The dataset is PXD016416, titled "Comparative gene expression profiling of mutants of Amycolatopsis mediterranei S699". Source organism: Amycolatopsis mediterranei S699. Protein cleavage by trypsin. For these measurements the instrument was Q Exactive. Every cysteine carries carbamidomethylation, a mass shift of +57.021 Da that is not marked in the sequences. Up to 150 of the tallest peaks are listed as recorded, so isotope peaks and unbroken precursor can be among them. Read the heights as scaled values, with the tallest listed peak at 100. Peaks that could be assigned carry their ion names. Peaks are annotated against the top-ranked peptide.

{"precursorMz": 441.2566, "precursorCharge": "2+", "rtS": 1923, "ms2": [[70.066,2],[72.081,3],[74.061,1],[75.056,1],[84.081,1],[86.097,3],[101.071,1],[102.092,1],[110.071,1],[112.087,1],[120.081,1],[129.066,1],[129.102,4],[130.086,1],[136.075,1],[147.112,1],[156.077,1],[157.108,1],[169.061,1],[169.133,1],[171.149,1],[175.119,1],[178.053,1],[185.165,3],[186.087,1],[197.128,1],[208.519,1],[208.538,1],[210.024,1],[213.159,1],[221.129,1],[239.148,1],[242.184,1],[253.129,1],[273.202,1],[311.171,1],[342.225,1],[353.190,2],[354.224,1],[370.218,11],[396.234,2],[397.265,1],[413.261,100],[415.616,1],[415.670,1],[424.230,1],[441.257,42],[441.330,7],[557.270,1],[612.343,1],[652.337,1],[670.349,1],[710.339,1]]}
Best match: unidentified
Neutral mass: 880.499 Da